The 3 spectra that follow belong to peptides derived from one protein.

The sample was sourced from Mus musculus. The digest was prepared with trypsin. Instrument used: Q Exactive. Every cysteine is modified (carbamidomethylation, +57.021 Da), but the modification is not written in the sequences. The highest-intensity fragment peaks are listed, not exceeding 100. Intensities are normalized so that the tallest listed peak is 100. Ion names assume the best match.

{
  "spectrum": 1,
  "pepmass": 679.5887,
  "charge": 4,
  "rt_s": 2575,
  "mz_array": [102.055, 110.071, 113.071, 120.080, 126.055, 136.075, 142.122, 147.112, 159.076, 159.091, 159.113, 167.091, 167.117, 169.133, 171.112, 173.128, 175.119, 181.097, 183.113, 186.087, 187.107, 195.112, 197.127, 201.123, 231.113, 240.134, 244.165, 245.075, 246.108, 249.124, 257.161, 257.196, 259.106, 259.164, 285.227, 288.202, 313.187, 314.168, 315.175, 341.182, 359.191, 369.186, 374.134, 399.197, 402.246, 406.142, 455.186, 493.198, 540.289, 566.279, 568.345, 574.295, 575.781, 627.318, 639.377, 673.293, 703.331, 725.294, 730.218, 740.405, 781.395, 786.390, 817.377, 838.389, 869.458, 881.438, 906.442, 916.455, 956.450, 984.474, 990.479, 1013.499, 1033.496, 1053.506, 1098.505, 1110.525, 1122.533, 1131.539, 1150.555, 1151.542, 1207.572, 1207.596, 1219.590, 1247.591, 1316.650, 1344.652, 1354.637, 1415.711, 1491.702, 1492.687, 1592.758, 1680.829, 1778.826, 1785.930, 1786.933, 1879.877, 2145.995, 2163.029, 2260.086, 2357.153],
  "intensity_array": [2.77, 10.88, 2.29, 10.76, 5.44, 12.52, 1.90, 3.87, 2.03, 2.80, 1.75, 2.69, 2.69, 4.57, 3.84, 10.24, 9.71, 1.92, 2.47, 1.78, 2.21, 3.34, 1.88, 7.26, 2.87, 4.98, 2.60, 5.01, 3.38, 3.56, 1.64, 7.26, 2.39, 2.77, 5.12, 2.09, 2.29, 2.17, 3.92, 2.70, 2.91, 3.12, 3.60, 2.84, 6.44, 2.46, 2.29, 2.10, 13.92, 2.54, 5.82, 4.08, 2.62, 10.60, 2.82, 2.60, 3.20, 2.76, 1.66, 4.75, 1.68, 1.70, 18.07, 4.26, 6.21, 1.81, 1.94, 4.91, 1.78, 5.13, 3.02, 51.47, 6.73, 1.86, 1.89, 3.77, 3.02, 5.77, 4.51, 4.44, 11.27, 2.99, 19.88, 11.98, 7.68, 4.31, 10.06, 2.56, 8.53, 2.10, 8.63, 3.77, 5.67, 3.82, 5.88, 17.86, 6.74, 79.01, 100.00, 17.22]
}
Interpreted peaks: y1 +R 175.119, y2 +L 288.202, y3 +N 402.246, y5 +GD 574.295, y6 +E 703.331, y7 +N 817.377, y8 +V 916.455, y9 +P 1013.499, y10 +H 1150.555, y10²⁺ 575.781, y11 +G 1207.572, y12 +F 1354.637, y13 +H 1491.702, y14 +T 1592.758, y15 +W 1778.826, y16 +T 1879.877, y18²⁺ +SV 1033.496, y19 +P 2163.029, y20 +P 2260.086, y21 +P 2357.153, y21³⁺ 786.390, b2 +IS 201.123, b4 +GT 359.191, y19-NH3 2145.995, b2-H2O 183.113, b3-H2O 240.134, b4-H2O 341.182, a2 173.128, internal GT 159.076, internal SV-CO 159.113, internal PP-CO 167.117, internal PV-CO 169.133, internal SV 187.107, internal PP 195.112, internal PV 197.127, internal SGT 246.108, imm E 102.055, imm H 110.071, imm F 120.080, imm W 159.091
Proposed sequence: ISGTPPPSVTWTHFGHPVNEGDNLR
Posterior probability: 0.99
Other candidates: -

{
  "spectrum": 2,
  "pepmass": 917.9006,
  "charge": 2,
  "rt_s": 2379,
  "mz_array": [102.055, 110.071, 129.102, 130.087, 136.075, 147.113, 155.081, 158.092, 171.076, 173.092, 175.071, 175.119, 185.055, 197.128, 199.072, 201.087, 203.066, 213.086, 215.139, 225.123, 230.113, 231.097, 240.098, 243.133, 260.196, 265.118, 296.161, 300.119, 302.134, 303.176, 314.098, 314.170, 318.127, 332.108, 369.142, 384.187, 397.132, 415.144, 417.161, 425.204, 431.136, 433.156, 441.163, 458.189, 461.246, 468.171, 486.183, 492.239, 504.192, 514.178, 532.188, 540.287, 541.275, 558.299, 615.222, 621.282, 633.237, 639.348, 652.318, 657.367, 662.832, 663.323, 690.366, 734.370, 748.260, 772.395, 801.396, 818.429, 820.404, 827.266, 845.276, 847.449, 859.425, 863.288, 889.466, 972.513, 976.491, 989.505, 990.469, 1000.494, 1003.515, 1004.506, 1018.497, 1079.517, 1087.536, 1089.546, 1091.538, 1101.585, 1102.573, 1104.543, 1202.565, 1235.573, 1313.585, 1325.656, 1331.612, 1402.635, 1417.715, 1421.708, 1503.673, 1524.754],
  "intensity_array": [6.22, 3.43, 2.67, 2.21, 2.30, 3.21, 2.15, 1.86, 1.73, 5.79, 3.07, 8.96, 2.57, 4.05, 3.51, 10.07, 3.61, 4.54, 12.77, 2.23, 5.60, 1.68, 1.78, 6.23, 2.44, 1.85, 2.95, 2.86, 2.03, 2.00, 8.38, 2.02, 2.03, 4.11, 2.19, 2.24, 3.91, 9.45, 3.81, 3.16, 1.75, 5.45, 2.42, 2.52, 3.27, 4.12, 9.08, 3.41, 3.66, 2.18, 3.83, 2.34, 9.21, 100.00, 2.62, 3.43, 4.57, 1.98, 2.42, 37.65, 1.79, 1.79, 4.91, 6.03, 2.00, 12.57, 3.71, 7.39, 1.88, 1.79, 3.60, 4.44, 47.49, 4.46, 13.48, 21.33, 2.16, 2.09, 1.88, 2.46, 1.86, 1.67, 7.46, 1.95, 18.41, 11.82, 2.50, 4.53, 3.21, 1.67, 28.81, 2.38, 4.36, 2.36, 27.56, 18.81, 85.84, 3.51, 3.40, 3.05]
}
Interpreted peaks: y1 +R 175.119, y2 +Q 303.176, y4 +GT 461.246, y5 +P 558.299, y6 +V 657.367, y7 +D 772.395, y8 +S 859.425, y9 +I 972.513, y10 +D 1087.536, y11 +D 1202.565, y12 +E 1331.612, y13 +A 1402.635, b2 +DS 203.066, b3 +E 332.108, b4 +T 433.156, b5 +A 504.192, b6 +E 633.237, b7 +D 748.260, b8 +D 863.288, y1-NH3 158.092, y5-H2O 540.287, y5-NH3 541.275, y12-H2O 1313.585, b2-H2O 185.055, b3-H2O 314.098, b4-H2O 415.144, b5-H2O 486.183, b6-H2O 615.222, b8-H2O 845.276, a2 175.071, internal PG 155.081, internal TA 173.092, internal VP 197.128, internal AE 201.087, internal ET-H2O 213.086, internal TQ 230.113, internal ET 231.097, internal SET-H2O 300.119, internal ETA 302.134, internal SET 318.127, internal PGTQ 384.187, internal TAED 417.161, imm E 102.055
Proposed sequence: DSETAEDDISDVPGTQR
Posterior probability: 0.99
Other candidates: -

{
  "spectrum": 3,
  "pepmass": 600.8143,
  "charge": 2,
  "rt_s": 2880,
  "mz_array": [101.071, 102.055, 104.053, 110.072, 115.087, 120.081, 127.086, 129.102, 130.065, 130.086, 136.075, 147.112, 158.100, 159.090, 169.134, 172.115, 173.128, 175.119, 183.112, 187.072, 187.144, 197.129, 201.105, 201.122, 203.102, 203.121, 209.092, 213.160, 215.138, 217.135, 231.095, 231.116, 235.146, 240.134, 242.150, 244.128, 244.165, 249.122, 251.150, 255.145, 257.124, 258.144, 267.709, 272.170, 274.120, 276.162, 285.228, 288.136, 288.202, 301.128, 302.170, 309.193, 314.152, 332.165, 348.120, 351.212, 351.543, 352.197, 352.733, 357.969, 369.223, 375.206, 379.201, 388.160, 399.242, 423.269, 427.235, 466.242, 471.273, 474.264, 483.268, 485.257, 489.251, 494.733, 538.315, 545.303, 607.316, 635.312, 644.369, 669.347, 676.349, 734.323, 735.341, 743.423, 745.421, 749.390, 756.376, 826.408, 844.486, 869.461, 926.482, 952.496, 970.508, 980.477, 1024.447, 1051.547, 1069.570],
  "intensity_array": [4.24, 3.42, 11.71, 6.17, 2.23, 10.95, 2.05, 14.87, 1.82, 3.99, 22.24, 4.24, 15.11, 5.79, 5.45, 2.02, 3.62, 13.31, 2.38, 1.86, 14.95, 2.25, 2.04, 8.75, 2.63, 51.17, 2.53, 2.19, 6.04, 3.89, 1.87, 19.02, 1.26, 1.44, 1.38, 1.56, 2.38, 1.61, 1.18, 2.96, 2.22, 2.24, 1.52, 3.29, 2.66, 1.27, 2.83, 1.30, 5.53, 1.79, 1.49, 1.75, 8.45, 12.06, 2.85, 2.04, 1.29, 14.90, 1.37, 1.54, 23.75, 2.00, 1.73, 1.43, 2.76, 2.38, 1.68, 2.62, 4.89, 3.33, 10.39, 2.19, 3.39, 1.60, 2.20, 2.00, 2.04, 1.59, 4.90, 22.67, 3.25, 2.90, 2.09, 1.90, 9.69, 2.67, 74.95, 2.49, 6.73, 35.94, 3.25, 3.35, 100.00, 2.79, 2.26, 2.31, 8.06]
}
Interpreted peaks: y1 +R 175.119, y2 +P 272.170, y3 +P 369.223, y4 +N 483.268, y5 +W 669.347, y6 +S 756.376, y7 +L 869.461, y8 +T 970.508, y9 +V 1069.570, b2 +MV 231.116, b3 +T 332.165, y2-NH3 255.145, y3-H2O 351.212, y3-NH3 352.197, y4-NH3 466.242, y8-H2O 952.496, b3-H2O 314.152, b4-H2O 427.235, a2 203.121, internal VT-CO 173.128, internal VT-H2O 183.112, internal TL-CO 187.144, internal TL-H2O 197.129, internal VT 201.122, internal TL 215.138, internal SW 274.120, internal WN 301.128, internal TLS 302.170, internal SWN 388.160, imm M 104.053, imm W 159.090
Proposed sequence: MVTLSWNPPR
Posterior probability: 0.99
Other candidates: -

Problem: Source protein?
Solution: Striated muscle-specific serine/threonine-protein kinase (Speg, Q62407).